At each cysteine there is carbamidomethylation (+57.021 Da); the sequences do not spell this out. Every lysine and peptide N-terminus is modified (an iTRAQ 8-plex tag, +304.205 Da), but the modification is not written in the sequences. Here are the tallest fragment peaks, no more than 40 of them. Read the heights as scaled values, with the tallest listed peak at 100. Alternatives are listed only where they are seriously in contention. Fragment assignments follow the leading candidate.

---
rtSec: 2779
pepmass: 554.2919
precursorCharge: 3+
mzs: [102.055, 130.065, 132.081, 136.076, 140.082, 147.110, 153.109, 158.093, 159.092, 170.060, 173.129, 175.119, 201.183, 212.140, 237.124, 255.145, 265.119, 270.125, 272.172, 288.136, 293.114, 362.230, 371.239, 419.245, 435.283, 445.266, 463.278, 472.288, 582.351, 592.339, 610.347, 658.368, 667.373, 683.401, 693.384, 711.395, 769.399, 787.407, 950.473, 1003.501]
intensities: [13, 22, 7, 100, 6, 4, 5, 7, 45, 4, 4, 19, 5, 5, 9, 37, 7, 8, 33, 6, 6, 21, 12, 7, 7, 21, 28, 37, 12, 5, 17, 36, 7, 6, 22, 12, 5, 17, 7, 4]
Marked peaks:
175.119,y(1)
272.172,y(2)
371.239,y(3)
472.288,y(4)
658.368,y(5)
787.407,y(6)
950.473,y(7)
362.230,b(1)
463.278,b(2)
610.347,b(3)
711.395,b(4)
1003.501,b(6)
158.093,y(1)-NH3
255.145,y(2)-NH3
769.399,y(6)-H2O
445.266,b(2)-H2O
592.339,b(3)-H2O
693.384,b(4)-H2O
435.283,a(2)
582.351,a(3)
683.401,a(4)
237.124,internal-TY-CO
265.119,internal-TY
288.136,internal-WT
293.114,internal-YE
102.055,imm(E)
136.076,imm(Y)
159.092,imm(W)
Proposed peptides:
1. GTFTYEWTVPR - near certain, 99%
PTMs: only the fixed ones; Elemental formula: C71[13C]7H113N18[15N]O21; Precursor error: -1.5 ppm; Intensity explained: 87%; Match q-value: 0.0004; Neutral mass: 1659.854 Da

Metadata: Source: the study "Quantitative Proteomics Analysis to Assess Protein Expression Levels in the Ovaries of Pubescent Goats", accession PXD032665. The sample under study is from Capra hircus. Sample conditions: strain: Anhui white goat; material: ovary; itraq mix: prepubertal and pubertal ovaries. The proteins underwent trypsin digestion. Measured on Q Exactive HF.